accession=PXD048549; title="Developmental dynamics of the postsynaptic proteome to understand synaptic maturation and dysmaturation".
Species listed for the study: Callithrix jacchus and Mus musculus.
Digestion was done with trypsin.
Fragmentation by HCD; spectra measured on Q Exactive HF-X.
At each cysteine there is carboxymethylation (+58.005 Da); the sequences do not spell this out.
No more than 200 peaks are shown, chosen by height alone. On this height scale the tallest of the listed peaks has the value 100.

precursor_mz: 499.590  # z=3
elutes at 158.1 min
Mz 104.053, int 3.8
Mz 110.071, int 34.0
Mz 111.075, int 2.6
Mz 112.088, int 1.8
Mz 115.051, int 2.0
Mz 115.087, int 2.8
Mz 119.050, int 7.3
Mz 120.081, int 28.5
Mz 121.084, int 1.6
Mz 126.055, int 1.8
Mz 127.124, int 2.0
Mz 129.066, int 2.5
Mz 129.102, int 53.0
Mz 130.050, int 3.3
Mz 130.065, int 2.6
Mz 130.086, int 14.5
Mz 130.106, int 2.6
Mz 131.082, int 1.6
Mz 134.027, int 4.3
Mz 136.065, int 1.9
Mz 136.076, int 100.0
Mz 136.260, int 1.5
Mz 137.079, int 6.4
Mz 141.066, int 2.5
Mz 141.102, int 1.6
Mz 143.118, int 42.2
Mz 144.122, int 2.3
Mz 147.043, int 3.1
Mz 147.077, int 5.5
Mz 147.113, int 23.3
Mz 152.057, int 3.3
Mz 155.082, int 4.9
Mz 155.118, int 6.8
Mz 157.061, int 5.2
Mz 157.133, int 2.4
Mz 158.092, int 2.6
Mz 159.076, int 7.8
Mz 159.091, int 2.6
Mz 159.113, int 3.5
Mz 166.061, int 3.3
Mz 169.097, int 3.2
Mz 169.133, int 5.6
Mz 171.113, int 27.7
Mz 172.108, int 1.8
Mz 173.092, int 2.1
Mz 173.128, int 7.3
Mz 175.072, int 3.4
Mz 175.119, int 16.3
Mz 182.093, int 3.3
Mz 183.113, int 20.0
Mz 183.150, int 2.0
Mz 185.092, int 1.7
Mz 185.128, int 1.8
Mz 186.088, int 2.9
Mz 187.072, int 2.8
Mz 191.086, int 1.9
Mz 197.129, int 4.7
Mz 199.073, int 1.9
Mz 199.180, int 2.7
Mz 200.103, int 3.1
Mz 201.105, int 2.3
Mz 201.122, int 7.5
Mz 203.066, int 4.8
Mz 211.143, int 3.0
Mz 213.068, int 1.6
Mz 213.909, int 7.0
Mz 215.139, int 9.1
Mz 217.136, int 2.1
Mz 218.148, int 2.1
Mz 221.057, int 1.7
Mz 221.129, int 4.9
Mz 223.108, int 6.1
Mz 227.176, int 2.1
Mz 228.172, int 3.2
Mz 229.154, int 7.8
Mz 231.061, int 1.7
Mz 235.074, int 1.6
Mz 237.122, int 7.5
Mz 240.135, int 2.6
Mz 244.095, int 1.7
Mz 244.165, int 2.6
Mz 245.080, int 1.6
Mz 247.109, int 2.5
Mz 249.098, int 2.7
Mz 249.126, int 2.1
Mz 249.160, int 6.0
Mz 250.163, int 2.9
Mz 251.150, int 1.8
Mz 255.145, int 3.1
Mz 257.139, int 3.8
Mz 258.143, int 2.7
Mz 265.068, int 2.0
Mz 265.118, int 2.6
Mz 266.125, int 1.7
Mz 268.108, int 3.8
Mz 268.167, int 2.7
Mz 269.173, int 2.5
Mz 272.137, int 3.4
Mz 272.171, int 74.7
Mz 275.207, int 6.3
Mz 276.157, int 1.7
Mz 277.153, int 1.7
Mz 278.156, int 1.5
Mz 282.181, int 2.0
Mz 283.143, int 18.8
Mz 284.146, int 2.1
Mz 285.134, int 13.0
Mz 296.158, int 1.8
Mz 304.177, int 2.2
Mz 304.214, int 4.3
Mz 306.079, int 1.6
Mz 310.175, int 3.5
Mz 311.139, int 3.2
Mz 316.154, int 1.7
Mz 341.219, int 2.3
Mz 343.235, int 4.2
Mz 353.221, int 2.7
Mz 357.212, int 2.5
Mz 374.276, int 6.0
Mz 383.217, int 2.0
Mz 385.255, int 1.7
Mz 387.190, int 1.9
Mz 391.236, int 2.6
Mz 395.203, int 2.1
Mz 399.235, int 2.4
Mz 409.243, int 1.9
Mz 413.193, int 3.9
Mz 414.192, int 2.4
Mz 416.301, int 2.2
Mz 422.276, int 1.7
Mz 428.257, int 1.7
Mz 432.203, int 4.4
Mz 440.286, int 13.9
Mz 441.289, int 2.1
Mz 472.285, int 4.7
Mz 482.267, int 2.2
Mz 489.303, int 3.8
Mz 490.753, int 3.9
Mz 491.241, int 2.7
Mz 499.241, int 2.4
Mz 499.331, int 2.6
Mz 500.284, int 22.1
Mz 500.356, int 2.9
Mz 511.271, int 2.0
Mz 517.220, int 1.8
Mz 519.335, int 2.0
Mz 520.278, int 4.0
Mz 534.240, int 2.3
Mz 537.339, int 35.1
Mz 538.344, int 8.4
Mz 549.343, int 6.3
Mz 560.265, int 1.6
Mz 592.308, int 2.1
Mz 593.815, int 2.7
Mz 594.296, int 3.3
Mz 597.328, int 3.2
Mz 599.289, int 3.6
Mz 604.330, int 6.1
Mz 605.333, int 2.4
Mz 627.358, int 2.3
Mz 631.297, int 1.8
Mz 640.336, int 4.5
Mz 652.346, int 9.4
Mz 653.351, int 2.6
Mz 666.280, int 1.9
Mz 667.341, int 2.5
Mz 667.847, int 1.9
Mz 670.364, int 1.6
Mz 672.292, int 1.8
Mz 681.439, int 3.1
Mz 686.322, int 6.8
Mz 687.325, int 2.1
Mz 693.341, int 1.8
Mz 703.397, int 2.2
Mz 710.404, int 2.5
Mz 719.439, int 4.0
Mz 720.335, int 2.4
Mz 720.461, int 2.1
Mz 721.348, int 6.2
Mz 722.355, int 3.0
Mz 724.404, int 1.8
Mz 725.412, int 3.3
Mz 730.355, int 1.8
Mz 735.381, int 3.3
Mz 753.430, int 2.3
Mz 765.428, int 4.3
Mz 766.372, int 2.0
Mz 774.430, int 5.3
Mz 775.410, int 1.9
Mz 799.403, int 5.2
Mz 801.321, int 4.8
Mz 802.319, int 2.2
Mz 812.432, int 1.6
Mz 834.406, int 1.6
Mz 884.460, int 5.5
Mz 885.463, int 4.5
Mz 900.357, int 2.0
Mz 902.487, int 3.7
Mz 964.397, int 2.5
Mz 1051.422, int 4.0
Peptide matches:
* YFFHQAVDDVKK [very strong]
PTMs: none
Elemental formula: C71H101N17O19
Intensity explained: 31%
Bonds covered: 11 of 11
Measured neutral mass: 1495.748 Da
Cleavage: one end was not made by the enzyme
Residues whose order the peaks leave open: none
Peaks accounted for:
* 110.07 = H immonium
* 111.08 = H immonium isotope
* 120.08 = F immonium
* 121.08 = F immonium isotope
* 129.10 = y1-18
* 130.09 = y1-17
* 136.08 = Y immonium
* 137.08 = Y immonium isotope
* 147.11 = y1
* 275.21 = y2
* 283.14 = a2
* 284.15 = a2 isotope
* 311.14 = b2
* 374.28 = y3
* 413.19 = internal FHQ
* 432.20 = internal FFH
* 489.30 = y4
* 511.27 = y9-18^2
* 520.28 = y9^2
* 593.82 = y10^2
* 604.33 = y5
* 605.33 = y5 isotope
* 667.34 = y11^2
* 667.85 = y11^2 isotope
* 703.40 = y6
* 774.43 = y7
* 902.49 = y8